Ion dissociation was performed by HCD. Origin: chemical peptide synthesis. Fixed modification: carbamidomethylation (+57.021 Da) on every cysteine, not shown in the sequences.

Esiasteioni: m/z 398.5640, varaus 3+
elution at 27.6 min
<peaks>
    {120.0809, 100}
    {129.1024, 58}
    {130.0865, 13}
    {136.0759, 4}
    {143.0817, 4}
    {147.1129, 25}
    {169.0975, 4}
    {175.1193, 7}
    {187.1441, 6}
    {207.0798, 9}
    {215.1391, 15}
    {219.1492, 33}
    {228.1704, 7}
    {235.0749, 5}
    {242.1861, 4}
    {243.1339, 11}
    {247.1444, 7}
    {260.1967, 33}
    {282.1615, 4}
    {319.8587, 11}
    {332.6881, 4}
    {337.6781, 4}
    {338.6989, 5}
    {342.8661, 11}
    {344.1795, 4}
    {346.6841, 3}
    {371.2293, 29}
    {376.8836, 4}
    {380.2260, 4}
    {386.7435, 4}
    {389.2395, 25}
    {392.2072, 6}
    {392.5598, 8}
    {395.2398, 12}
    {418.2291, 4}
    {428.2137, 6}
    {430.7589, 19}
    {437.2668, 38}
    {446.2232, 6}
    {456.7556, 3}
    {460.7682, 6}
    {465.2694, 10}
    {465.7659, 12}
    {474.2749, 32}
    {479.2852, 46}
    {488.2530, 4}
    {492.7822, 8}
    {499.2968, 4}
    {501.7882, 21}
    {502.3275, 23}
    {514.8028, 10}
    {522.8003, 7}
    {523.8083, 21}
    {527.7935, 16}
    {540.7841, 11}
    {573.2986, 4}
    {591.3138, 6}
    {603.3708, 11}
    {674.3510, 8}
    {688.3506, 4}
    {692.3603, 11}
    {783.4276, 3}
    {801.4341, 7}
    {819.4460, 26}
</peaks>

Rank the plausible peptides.
* FVKSETLELK (prob. 0.99)

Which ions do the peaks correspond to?
- 120.0809: immonium F
- 129.1024: y1-H2O
- 260.1967: y2
- 219.1492: a2
- 474.2749: y8++
- 371.2293: y3-H2O
- 819.4460: y7
- 389.2395: y3
- 147.1129: y1
- 502.3275: y4
- 523.8083: y9++
- 215.1391: internal TL
- 130.0865: y1-NH3
- 465.7659: y8-NH3++
- 243.1339: internal LE
- 692.3603: b6
- 603.3708: y5
- 465.2694: y8-H2O++
- 514.8028: y9-H2O++
- 674.3510: b6-H2O
- 392.5598: prec-H2O+++
- 801.4341: y7-H2O
- 228.1704: internal VK
- 247.1444: b2
- 446.2232: internal KSET
- 187.1441: internal TL-CO
- 591.3138: b5
- 337.6781: b6-H2O++
- 242.1861: y2-H2O
- 573.2986: b5-H2O
- 344.1795: internal ETL
- 346.6841: b6++

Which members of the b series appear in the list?
b2, b5 and b6.